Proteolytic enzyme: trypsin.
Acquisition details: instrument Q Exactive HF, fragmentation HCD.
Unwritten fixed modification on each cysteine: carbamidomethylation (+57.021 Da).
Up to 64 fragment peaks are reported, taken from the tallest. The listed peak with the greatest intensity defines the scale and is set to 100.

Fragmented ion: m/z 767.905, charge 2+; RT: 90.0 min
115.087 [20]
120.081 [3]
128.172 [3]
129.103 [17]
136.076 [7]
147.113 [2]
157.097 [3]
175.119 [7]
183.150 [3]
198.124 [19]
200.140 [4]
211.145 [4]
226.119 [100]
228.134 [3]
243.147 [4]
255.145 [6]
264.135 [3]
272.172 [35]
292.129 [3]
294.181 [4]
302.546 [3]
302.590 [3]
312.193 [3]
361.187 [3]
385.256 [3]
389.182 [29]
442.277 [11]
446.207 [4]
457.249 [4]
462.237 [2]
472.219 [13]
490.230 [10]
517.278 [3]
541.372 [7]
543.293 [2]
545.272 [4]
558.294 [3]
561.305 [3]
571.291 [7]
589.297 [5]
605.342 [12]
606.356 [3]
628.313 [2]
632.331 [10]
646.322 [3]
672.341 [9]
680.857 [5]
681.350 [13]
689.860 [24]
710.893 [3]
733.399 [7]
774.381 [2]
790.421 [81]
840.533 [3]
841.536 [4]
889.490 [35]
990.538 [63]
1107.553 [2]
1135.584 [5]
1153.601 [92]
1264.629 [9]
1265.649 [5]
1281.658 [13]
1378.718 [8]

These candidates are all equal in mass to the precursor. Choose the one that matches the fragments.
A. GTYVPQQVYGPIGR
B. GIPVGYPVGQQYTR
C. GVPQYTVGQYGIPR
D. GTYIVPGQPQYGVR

GVPQYTVGQYGIPR, labeled C. Count of matched b and y ions: 5 for A, 1 for B, 16 for C and 1 for D.

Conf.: secure, 99%
Annotated peaks:
* 175.119 = y1
* 272.172 = y2
* 385.256 = y3
* 442.277 = y4
* 605.342 = y5
* 733.399 = y6
* 790.421 = y7
* 889.490 = y8
* 990.538 = y9
* 1153.601 = y10
* 1281.658 = y11
* 1378.718 = y12
* 689.860 = y12^2+
* 157.097 = b2
* 545.272 = b5
* 646.322 = b6
* 255.145 = y2-NH3
* 1135.584 = y10-H2O
* 1264.629 = y11-NH3
* 632.331 = y11-H2O^2+
* 680.857 = y12-H2O^2+
* 681.350 = y12-NH3^2+
* 628.313 = b6-H2O
* 129.103 = a2
* 517.278 = a5
* 183.150 = int(IP-CO)
* 198.124 = int(PQ-CO)
* 211.145 = int(IP)
* 226.119 = int(PQ)
* 264.135 = int(QY-CO)
* 292.129 = int(QY)
* 389.182 = int(PQY)
* 462.237 = int(QYGI)
* 490.230 = int(PQYT)
* 589.297 = int(PQYTV)
* 136.076 = imm(Y)